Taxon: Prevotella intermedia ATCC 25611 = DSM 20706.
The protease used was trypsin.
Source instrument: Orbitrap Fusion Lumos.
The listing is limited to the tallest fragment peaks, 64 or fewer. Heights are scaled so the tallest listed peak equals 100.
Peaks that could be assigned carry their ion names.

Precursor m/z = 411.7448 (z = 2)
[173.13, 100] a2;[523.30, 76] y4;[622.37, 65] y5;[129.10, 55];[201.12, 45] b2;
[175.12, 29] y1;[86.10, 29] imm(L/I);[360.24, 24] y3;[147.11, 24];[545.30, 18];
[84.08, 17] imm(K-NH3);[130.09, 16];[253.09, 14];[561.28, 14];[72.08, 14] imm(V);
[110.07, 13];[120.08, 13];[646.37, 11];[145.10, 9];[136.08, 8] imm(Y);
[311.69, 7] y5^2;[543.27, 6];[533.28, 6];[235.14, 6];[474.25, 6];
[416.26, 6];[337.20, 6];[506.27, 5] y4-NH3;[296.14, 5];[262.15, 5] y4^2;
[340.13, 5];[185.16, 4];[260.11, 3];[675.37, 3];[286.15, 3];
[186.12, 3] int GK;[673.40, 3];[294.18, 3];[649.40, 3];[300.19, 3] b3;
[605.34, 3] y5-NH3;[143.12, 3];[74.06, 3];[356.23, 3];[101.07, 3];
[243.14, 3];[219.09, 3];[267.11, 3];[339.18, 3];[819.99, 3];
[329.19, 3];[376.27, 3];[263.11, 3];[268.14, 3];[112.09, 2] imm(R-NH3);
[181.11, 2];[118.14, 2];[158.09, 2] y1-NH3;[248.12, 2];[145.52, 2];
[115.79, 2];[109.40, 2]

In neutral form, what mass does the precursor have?
First m/z − 1.00728, then × 2: 821.475 Da.

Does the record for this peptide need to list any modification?
Nope.

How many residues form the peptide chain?
Residues: 7.

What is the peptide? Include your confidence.
SLVYGKR
Probability correct: 85%
Could also be: nothing close

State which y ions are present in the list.
y1, y3, y4 and y5.